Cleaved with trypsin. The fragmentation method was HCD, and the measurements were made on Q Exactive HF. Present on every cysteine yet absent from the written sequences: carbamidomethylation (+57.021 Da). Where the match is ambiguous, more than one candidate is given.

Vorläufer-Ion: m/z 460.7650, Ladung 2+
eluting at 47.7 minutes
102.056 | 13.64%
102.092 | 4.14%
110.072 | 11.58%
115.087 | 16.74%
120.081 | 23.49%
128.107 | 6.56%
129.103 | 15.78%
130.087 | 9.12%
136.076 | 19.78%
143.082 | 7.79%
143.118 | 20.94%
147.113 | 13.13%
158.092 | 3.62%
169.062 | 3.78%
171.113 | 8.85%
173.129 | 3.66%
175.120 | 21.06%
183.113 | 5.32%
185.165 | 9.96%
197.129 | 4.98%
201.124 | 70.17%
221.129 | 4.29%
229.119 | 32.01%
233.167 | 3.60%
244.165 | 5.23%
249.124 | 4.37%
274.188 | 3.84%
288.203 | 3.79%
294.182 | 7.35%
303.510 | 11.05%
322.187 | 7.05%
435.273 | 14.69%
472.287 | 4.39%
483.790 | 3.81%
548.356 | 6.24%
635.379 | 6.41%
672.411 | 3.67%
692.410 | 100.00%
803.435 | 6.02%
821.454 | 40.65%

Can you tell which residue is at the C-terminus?
Residue: arginine (R).

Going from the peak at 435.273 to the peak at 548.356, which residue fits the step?
Gap: 113.083 | Match: leucine or isoleucine (L/I) | Residue mass: 113.084

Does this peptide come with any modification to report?
No modifications to list.

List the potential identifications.
VEGSILFR
Estimated confidence: 99%

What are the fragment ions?
102.056 imm. E, 120.081 imm. F, 158.092 y1-NH3, 175.120 y1, 201.124 a2, 229.119 b2, 322.187 y2, 435.273 y3, 548.356 y4, 692.410 y6, 803.435 y7-H2O, 821.454 y7